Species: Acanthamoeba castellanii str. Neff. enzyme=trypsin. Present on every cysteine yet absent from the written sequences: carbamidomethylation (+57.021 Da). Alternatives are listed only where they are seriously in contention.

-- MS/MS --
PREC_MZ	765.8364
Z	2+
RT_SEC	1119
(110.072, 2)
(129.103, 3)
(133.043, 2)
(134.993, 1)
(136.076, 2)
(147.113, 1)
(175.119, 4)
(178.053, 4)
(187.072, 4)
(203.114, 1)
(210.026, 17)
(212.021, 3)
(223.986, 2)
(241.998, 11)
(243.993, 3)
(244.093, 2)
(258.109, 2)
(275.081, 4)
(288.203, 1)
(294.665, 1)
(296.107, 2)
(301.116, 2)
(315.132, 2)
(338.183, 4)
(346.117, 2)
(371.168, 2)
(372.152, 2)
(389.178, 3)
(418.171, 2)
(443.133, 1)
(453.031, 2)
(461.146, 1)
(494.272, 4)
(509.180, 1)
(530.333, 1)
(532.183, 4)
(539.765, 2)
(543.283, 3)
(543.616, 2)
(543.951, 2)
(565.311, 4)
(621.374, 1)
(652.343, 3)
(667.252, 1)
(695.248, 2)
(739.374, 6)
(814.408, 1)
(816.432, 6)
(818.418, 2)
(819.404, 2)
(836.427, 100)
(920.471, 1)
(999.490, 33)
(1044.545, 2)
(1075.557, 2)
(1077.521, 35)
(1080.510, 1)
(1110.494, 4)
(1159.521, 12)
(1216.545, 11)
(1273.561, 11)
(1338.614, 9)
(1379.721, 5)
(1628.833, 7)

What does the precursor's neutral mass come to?
1529.658 Da. Working: subtract the proton mass 1.00728 from the m/z, then multiply by 2.

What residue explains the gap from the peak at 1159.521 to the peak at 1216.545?
For a gap of 57.024, the match is glycine (G), with residue mass 57.021.

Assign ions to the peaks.
133.043 immonium C(cam), 136.076 immonium Y, 175.119 y1+, 187.072 b2+, 244.093 int DAG, 258.109 b3+, 275.081 int GGC, 301.116 int DAGG, 315.132 b4+, 338.183 y2+, 346.117 int AGGC, 372.152 b5+, 494.272 y4+, 532.183 b6+, 565.311 y5+, 652.343 y6+, 667.252 a7+, 695.248 b7+, 739.374 y7+, 818.418 y8-H2O+, 819.404 y8-NH3+, 836.427 y8+, 999.490 y9+, 1159.521 y10+, 1216.545 y11+, 1273.561 y12+

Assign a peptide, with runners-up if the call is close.
ADAGGCYPSSAGVYR 99%

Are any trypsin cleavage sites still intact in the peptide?
None.